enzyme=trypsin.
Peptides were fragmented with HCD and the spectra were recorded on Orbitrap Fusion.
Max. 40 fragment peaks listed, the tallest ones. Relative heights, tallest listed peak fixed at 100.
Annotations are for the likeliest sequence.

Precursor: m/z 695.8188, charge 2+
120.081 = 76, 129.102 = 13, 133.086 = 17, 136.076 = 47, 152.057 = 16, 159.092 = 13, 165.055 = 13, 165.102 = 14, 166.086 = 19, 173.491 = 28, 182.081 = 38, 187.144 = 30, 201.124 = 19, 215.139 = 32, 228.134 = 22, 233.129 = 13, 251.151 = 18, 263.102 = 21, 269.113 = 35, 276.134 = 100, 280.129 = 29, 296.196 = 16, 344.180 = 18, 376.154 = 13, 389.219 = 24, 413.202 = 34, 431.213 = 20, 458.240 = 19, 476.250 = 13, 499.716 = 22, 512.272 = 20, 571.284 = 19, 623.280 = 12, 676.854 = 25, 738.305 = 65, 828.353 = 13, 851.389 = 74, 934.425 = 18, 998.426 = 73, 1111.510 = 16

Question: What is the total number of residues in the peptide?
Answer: The peptide has 12 residues.

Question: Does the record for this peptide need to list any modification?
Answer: Yes: oxidation on M9.

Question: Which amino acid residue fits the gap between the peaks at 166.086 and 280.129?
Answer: The difference is 114.043, which corresponds to asparagine (N), residue mass 114.043.

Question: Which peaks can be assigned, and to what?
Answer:
166.086: y1
280.129: y2
251.151: b2
623.280: b6
738.305: b7
851.389: b8
998.426: b9
499.716: b9²⁺
1111.510: b10
263.102: y2-NH3
476.250: y4-CH4SO
934.425: b9-CH4SO
376.154: int. DIM[Oxidation]
120.081: imm(F)

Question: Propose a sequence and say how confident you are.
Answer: IHDGEADIM[Oxidation]INF
Match confidence: 99%

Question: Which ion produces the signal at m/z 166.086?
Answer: At m/z 166.086: y1, corresponding to the last residue (F), charge 1+.

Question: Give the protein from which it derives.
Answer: 72 kDa type IV collagenase (MMP2, P08253), residues 162 to 173.

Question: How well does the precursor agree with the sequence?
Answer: The m/z calculates to 695.8190, so the error is -0.3 ppm.